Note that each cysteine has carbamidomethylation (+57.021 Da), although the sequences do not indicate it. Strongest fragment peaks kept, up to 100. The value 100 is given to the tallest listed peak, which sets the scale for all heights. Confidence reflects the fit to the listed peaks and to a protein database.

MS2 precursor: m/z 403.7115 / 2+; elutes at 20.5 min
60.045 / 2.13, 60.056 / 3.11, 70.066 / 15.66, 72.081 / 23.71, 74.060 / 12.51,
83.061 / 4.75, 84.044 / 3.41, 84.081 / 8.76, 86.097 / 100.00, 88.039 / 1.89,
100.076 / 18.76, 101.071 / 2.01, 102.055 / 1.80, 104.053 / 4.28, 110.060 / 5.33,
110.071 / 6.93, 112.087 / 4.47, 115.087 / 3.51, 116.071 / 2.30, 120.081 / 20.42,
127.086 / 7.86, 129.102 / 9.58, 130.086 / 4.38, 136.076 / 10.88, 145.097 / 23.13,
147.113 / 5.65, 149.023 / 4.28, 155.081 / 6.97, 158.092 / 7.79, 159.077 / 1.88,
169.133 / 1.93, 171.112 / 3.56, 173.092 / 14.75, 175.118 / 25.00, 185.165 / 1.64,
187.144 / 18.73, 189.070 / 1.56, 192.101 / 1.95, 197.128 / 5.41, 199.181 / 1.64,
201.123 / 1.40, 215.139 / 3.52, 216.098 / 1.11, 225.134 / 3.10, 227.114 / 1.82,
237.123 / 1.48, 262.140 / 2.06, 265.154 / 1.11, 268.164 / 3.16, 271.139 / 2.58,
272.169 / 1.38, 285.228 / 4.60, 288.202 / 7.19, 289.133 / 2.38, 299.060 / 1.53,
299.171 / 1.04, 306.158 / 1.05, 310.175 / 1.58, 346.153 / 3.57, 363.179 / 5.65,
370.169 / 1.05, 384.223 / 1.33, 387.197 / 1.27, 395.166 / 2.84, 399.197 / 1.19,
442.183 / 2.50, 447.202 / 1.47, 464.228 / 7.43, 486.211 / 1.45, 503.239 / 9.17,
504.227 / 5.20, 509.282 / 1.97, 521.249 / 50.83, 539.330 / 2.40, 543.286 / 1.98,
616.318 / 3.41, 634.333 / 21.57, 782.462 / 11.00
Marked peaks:
y1 +R	175.118
y2 +M	306.158
y3 +G	363.179
y4 +T	464.228
y5 +G	521.249
y6 +L	634.333
b2 +AT	173.092
y1-NH3	158.092
y2-NH3	289.133
y3-NH3	346.153
y4-NH3	447.202
y5-H2O	503.239
y5-NH3	504.227
y6-H2O	616.318
b2-H2O	155.081
b3-H2O	268.164
a2	145.097
internal GT	159.077
internal LG	171.112
internal TL-CO	187.144
internal GM	189.070
internal TL-H2O	197.128
internal TL	215.139
internal GTG	216.098
imm T	74.060
imm L/I	86.097
imm M	104.053
imm R-NH3	112.087
Likeliest peptide: ATLGTGMR
Confidence: firm, 99%
Elemental formula: C32H59N11O11S | Monoisotopic mass: 805.4116 Da | Intensity explained: 60% | Bonds covered: 6 of 7 | Precursor neutral mass: 805.408 Da | Residues whose order the peaks leave open: A1-T2

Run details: Species: Schistosoma mansoni. Experimental condition: material: male head; time: adult, 45 days after mouse infection; sex: male. Cleaved with trypsin.